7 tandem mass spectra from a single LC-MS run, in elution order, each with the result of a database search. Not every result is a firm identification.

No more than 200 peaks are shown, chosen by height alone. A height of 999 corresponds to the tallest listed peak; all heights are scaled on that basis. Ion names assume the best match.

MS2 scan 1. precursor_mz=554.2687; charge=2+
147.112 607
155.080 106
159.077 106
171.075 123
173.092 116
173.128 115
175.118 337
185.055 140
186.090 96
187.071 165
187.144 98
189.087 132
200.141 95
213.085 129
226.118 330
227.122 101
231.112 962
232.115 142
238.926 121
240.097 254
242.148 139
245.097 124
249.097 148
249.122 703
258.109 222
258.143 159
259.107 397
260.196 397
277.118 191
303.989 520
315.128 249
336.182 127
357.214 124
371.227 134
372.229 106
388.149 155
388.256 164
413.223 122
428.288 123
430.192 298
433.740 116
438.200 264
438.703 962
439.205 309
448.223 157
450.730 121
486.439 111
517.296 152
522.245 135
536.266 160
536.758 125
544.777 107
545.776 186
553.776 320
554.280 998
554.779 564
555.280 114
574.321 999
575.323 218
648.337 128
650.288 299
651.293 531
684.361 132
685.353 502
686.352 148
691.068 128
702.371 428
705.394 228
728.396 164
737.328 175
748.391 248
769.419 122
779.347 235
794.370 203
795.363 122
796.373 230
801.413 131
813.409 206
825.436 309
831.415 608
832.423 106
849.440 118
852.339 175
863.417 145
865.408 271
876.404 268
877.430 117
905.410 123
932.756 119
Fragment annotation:
147.112  y1
249.122  a2
259.107  b2-H2O
260.196  y2
277.118  b2
315.128  int EQG
371.227  y3-NH3
388.149  b3-H2O
388.256  y3
517.296  y4
574.321  y5
575.323  y5 M+1
684.361  y6-H2O
685.353  y6-NH3
686.352  y6-NH3 M+1
702.371  y6
813.409  y7-H2O
831.415  y7
832.423  y7 M+1
Sequence: EFEQGEQLK
Match probability: 0.99
Mods: none | Chemical formula: C48H74N12O18 | Bonds covered: 7 of 8 | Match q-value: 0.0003 | Taxon: Bos taurus

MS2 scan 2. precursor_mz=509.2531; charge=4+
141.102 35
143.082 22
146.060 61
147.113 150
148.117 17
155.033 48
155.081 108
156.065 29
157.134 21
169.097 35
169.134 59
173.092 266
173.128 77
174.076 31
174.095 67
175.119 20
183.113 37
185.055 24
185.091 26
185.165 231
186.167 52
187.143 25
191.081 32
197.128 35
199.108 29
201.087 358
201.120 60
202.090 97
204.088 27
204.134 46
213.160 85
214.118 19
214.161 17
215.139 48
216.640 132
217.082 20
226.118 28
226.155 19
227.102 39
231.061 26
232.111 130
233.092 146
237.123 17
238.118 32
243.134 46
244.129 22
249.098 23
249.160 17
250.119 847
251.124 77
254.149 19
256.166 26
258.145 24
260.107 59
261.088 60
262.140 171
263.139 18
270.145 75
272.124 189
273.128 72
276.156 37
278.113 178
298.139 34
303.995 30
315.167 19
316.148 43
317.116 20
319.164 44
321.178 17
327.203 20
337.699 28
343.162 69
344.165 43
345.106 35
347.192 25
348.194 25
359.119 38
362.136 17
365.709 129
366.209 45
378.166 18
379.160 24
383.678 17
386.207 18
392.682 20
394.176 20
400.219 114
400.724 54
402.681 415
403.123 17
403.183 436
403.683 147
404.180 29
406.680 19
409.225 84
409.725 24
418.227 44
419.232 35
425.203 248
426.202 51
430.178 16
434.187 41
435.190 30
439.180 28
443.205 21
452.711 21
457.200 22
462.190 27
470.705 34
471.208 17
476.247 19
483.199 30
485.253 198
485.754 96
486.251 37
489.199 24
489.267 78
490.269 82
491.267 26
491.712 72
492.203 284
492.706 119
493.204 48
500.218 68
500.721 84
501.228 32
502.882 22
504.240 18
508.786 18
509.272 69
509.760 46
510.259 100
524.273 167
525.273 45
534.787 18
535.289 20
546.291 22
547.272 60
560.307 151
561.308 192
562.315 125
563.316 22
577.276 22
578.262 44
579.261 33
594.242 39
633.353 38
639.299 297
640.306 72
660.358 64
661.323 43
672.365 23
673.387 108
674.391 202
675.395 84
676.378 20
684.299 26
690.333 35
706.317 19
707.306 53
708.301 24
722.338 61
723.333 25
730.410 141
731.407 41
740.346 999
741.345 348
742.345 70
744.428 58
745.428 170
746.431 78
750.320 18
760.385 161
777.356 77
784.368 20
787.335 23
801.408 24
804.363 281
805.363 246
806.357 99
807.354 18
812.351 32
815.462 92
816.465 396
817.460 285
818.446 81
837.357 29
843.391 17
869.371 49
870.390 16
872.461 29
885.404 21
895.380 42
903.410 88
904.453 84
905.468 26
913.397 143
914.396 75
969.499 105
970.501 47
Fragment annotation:
147.113  y1
148.117  y1 M+1
406.680  b8++
476.247  y9-H2O++
485.253  y9++
485.754  y9++ M+1
534.787  y10++
535.289  y10++ M+1
672.365  y6
684.299  b6
801.408  y7
812.351  b8
869.371  b9
969.499  y9
970.501  y9 M+1
Sequence: GERPEDGAGPVPAESSTLHK
Match probability: 0.50
Further peaks fit a co-eluting peptide: AEAALAAAAEK (2+, m/z 508.28): b2 201.087, b3 272.124, y2 276.156, b4 343.162, y3 347.192, y4 418.227, y5 489.267, y6 560.307, y7 673.387, y8 744.428, y9 815.462

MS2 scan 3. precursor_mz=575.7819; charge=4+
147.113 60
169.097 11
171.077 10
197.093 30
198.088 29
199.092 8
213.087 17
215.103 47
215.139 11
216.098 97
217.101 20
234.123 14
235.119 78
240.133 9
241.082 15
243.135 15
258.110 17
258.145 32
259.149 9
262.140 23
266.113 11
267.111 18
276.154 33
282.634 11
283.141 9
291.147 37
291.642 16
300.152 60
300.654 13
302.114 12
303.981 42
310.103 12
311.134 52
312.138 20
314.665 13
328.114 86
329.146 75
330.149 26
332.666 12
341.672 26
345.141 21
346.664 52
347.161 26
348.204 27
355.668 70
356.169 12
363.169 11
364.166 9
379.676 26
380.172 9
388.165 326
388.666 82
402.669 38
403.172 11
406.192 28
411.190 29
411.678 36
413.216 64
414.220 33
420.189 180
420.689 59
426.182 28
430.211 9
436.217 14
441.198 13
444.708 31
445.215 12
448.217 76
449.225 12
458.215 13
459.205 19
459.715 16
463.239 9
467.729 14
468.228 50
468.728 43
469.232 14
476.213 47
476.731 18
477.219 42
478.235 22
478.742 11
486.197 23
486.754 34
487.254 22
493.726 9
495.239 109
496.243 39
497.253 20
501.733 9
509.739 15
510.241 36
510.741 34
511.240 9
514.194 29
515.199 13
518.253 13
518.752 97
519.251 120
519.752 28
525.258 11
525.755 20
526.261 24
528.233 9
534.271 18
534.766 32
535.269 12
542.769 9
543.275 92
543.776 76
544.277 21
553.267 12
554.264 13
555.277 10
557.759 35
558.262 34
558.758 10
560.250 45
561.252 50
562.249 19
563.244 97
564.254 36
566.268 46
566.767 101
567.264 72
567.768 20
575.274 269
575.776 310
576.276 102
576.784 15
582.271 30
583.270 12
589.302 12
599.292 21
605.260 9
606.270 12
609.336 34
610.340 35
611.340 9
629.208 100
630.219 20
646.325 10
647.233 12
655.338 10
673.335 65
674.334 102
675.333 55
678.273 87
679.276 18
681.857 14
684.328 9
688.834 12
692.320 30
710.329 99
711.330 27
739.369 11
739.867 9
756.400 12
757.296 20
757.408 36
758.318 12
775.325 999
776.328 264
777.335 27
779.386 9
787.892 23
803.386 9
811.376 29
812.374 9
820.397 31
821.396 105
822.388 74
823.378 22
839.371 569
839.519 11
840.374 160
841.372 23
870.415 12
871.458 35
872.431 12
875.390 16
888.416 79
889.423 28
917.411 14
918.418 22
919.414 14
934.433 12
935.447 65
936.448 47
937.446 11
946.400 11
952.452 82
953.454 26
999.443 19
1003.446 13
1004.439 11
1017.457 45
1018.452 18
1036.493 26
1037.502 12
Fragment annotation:
147.113  y1
258.145  y2-H2O
259.149  y2-H2O M+1
276.154  y2
413.216  y3
414.220  y3 M+1
655.338  y5
673.335  y11-NH3++
681.857  y11++
739.369  y12++
739.867  y12++ M+1
779.386  y13-NH3++
787.892  y13++
823.378  b8
935.447  b17-H2O++
Sequence: TPISDDPPDTQEIHVIEHEK
Match probability: 0.90
Mods: none | Chemical formula: C99H154N26O37 | Bonds covered: 7 of 19 | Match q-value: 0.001 | Taxon: Bos taurus

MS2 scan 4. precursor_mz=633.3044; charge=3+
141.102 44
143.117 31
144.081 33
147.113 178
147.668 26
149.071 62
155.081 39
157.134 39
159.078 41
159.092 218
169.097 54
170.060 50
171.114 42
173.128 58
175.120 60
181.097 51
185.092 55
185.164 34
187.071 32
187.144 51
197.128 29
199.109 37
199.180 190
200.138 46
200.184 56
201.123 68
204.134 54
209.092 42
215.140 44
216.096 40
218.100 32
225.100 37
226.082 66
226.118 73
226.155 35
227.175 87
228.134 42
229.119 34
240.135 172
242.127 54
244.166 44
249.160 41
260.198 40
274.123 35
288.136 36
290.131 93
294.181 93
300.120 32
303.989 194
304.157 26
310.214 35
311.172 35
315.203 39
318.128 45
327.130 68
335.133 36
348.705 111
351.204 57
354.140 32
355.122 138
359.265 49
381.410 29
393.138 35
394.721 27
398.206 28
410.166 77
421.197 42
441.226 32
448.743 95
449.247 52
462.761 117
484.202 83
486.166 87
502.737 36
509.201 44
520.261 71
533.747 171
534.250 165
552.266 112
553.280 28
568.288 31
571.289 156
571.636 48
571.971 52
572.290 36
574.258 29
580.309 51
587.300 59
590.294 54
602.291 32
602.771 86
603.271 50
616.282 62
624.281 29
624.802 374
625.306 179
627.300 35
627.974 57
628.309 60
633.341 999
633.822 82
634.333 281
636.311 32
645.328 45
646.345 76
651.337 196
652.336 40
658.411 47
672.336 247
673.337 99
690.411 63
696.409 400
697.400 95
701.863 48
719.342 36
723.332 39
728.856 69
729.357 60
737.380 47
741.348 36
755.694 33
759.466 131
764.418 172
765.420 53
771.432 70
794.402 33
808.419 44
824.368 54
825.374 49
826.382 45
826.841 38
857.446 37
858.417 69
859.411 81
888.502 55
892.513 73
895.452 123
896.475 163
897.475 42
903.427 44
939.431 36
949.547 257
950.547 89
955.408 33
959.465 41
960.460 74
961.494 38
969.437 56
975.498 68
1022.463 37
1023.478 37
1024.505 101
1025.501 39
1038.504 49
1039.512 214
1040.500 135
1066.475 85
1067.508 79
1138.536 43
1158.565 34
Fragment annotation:
147.113  y1
159.092  imm W
169.097  b3-H2O++
204.134  y2
240.135  b2-H2O
351.204  y3
421.197  y7-NH3++
571.289  y5
572.290  y5 M+1
590.294  y15+++
627.300  precursor-H2O+++
672.336  y6
673.337  y6 M+1
723.332  b6-H2O
741.348  b6
858.417  y7
959.465  y8
1040.500  b9
Sequence: EKPQEEPTTWTGYFGK
Match probability: 0.99
Mods: none | Chemical formula: C87H124N20O28 | Bonds covered: 9 of 15 | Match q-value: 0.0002 | Taxon: Bos taurus
Further peaks fit a co-eluting peptide: QNEMLVEEFK (2+, m/z 633.81): y2 294.181, y4 552.266, b5 616.282, y5 651.337, y6 764.418, y8 1024.505

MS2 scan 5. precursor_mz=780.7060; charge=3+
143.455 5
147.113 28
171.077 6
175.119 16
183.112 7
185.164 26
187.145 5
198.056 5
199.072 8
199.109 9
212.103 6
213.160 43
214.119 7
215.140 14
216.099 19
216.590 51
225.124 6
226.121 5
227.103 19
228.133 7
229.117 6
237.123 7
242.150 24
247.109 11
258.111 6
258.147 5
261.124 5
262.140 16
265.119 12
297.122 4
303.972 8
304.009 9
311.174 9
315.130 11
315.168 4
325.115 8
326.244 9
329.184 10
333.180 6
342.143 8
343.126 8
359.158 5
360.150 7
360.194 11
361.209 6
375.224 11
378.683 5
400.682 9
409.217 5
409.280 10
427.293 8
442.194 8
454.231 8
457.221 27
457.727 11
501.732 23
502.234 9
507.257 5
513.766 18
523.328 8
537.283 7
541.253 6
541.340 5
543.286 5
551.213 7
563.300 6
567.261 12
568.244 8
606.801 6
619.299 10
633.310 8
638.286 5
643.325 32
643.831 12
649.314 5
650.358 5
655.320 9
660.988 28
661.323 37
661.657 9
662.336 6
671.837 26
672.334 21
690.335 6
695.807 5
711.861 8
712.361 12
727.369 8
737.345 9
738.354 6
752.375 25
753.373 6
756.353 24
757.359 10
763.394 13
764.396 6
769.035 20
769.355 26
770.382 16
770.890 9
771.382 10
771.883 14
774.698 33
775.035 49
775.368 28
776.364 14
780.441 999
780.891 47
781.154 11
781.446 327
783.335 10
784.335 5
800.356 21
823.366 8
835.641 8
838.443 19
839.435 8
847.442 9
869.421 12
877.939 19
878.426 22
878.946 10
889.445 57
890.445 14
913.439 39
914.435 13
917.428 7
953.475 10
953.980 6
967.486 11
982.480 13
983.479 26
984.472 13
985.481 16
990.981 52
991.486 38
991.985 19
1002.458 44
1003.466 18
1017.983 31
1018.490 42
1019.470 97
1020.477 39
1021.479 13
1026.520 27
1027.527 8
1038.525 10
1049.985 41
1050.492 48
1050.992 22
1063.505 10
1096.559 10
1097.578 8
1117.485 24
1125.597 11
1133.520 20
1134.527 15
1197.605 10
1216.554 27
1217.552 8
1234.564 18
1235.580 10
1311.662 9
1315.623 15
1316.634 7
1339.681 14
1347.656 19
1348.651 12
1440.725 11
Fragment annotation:
147.113  y1
199.072  b2-NH3
216.099  b2
262.140  y2
311.174  int NTL-H2O
315.168  int SQV
329.184  int NTL
342.143  b4-H2O
343.126  b4-NH3
360.150  b4
375.224  y3
378.683  y6++
442.194  int PESQ
568.244  b6-H2O
619.299  y5
711.861  y12-H2O++
712.361  y12-H2O++ M+1
756.353  y6
757.359  y6 M+1
770.382  y13++
770.890  y13++ M+1
774.698  precursor-H2O+++
775.035  precursor-H2O+++ M+1
775.368  precursor-H2O+++ M+2
783.335  b8-H2O
784.335  b8-H2O M+1
869.421  y7
877.939  y15++
917.428  b17-NH3++
982.480  y17-NH3++
983.479  y8
990.981  y17++
991.486  y17++ M+1
991.985  y17++ M+2
1096.559  y9
1197.605  y10
1311.662  y11
1440.725  y12
Sequence: QSGSPESQVENTLNIHEDLDK
Match probability: 0.99
Mods: none | Chemical formula: C96H154N28O40 | Bonds covered: 15 of 20 | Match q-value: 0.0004 | Taxon: Bos taurus
Further peaks fit a co-eluting peptide: AREDEAQLLVVDPETDEHFK (3+, m/z 781.05): b7 800.356, b8 913.439, y8 1002.458, b9 1026.520, y9 1117.485, b10 1125.597, y10 1216.554, y11 1315.623, b12 1339.681

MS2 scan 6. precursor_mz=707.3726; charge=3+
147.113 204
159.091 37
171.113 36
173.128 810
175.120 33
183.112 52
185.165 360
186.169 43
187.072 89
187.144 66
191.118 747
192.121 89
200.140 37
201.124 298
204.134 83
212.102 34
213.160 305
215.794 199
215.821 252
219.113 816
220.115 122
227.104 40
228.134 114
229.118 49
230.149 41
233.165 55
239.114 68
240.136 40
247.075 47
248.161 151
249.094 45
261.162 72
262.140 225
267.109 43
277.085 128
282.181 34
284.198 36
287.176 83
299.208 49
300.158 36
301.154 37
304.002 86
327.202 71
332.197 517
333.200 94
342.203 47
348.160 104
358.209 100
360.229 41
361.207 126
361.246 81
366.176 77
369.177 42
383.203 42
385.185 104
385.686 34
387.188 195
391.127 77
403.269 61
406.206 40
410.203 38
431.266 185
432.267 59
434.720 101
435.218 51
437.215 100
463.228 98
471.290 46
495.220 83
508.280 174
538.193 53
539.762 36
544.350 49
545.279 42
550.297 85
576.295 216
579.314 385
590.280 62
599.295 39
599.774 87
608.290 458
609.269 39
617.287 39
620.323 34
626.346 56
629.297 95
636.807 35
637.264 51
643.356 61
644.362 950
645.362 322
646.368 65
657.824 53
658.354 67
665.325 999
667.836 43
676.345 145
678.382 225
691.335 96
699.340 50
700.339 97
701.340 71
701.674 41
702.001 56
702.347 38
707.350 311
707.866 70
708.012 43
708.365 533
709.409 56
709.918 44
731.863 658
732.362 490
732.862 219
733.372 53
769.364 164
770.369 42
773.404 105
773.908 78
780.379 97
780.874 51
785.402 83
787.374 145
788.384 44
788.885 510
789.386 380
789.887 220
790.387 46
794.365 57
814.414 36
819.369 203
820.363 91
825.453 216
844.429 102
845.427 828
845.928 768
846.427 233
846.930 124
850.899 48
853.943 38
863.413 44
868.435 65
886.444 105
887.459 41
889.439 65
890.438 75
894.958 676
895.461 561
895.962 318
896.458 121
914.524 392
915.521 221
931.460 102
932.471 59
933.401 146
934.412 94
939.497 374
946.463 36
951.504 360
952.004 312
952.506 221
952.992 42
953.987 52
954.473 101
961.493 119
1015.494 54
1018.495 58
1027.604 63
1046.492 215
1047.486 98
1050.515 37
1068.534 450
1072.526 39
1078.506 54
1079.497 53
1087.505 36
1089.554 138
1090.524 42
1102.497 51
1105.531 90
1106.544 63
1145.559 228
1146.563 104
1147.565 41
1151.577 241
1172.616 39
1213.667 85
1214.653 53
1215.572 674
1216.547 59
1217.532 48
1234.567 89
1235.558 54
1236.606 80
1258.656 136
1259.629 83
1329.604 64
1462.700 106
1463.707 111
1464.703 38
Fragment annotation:
147.113  y1
191.118  a2
192.121  a2 M+1
219.113  b2
220.115  b2 M+1
230.149  y2-H2O
248.161  y2
300.158  int GEL
327.202  int VLN
332.197  b3
333.200  b3 M+1
360.229  int FIV
361.246  y3
403.269  a4
431.266  b4
432.267  b4 M+1
544.350  b5
545.279  y10++
626.346  y6-H2O
644.362  y6
645.362  y6 M+1
646.368  y6 M+2
731.863  y13++
732.362  y13++ M+1
732.862  y13++ M+2
788.885  y14++
789.386  y14++ M+1
789.887  y14++ M+2
790.387  y14++ M+3
845.427  y15++
845.928  y15++ M+1
846.427  y15++ M+2
846.930  y15++ M+3
886.444  y16-NH3++
894.958  y16++
895.461  y16++ M+1
895.962  y16++ M+2
896.458  y16++ M+3
951.504  y17++
952.004  y17++ M+1
952.506  y17++ M+2
1072.526  y10-NH3
1089.554  y10
Sequence: AFIVLNPEFSSRDPGELTK
Match probability: 0.99
Mods: none | Chemical formula: C96H150N24O30 | Bonds covered: 10 of 18 | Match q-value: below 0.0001 | Taxon: Bos taurus
Further peaks fit a co-eluting peptide: TVM[+15.9949]ENFVAFVDK (2+, m/z 708.35): b2 201.124, y2 262.140, b3 348.160, y3 361.207, y4 508.280, y5 579.314, y6 678.382, y7 825.453, y8 939.497, y9 1068.534, y10 1215.572

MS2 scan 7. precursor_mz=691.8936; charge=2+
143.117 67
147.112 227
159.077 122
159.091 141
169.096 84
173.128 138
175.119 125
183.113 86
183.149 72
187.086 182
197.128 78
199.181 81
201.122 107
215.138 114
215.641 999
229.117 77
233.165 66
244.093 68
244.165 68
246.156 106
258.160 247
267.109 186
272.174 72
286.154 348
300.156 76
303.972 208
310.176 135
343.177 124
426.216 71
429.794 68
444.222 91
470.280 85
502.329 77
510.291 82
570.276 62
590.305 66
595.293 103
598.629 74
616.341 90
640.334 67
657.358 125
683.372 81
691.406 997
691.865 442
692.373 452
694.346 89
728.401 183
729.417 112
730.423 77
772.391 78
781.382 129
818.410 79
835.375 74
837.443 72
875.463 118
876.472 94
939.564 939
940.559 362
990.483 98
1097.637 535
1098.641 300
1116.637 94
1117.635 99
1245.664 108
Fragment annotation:
159.091  imm W
175.119  y1
246.156  y2
258.160  a2
286.154  b2
343.177  b3
426.216  b4-H2O
444.222  b4
470.280  y8++
616.341  y5
683.372  precursor-NH3++
729.417  y6
730.423  y6 M+1
939.564  y8
1097.637  y10
1098.641  y10 M+1
Sequence: VWGTPLLQLEAR
Match probability: 0.99
Mods: none | Chemical formula: C64H103N17O17 | Bonds covered: 7 of 11 | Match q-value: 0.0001 | Taxon: Bos taurus
Further peaks fit a co-eluting peptide: VDGHTLASSNTDFAFSLYK (3+, m/z 691.67): y1 147.112, y2 310.176, y4 510.291, y5 657.358, y6 728.401, b8 781.382, y7 875.463

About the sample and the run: The sample was prepared from Bos taurus. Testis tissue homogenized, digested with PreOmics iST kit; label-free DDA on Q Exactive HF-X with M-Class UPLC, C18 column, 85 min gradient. Sample conditions: material: testes parenchyma. Peptides were generated by digestion with trypsin. Spectra were acquired by HCD fragmentation.